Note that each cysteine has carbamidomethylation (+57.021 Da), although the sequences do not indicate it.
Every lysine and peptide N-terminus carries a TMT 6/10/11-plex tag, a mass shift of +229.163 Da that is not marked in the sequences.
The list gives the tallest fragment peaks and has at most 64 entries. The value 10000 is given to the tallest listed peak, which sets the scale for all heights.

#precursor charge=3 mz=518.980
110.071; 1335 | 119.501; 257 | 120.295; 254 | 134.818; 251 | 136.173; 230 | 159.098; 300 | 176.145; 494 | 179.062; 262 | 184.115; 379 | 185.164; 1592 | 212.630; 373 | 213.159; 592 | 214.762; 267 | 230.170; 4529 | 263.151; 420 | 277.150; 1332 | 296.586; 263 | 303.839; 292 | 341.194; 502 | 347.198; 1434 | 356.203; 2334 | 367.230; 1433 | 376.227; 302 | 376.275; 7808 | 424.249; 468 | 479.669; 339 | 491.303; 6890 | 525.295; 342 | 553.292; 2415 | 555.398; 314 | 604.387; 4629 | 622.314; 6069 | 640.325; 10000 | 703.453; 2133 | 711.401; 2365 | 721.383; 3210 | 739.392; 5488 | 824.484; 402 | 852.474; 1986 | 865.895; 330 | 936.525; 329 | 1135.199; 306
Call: HGESVLVLDK
Match probability: 0.99
Modified residues: only the fixed ones; Intensity explained: 87%; Bond coverage: 9 of 9; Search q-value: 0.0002; From protein: Exostosin-2 (EXT2, Q93063); Observed mass: 1553.918 Da; Order taken from the database: none
Explained peaks: H immonium (110.071), b1^2 (184.115), internal-VL-CO (185.164), b2^2 (212.630), internal-VL (213.159), whole tag (230.170), b3^2 (277.150), b1 (367.230), y1 (376.275), b2 (424.249), y2 (491.303), a3 (525.295), b3 (553.292), y3 (604.387), b4-H2O (622.314), b4 (640.325), y4 (703.453), a5 (711.401), b5-H2O (721.383), b5 (739.392), a6 (824.484), b6 (852.474)

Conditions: The sample was taken from Homo sapiens. Experimental condition: material: secretome (cell culture supernatant). Protease for the digest: trypsin. Instrument of acquisition: Q Exactive.